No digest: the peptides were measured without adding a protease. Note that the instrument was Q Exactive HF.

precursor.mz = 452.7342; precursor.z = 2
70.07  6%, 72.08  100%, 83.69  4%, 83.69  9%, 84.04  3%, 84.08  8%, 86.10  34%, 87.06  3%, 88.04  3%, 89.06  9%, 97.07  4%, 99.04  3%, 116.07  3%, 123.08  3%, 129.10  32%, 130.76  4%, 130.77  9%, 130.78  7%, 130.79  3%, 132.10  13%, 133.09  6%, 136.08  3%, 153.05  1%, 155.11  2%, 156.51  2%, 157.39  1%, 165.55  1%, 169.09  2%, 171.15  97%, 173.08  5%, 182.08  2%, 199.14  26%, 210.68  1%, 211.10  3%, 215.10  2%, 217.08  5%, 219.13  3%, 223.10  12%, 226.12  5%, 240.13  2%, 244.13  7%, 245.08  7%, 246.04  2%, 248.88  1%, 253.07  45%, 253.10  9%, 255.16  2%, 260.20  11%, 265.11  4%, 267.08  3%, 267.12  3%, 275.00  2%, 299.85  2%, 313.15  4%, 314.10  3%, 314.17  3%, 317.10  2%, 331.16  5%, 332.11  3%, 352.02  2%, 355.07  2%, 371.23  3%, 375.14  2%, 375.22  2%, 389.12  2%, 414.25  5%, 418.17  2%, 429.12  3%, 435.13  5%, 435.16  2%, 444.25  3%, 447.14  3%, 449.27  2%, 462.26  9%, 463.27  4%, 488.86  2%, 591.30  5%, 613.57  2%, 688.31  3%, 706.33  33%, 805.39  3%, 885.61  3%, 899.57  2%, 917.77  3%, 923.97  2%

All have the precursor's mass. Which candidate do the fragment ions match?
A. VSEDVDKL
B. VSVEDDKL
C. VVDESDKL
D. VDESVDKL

Option C: VVDESDKL. Matched b and y ions stand at 4 for A, 4 for B, 9 for C and 5 for D.

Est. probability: 0.99
What each peak is:
132.10	y1
260.20	y2
375.22	y3
462.26	y4
591.30	y5
706.33	y6
805.39	y7
199.14	b2
314.17	b3
444.25	y4-H2O
688.31	y6-H2O
171.15	a2
215.10	int VD
217.08	int ES
244.13	int DK
245.08	int DE
313.15	int SDK-H2O
314.10	int DES-H2O
331.16	int SDK
332.11	int DES
447.14	int DESD
72.08	imm. V
84.04	imm. E-H2O
84.08	imm. K-NH3
86.10	imm. L/I
88.04	imm. D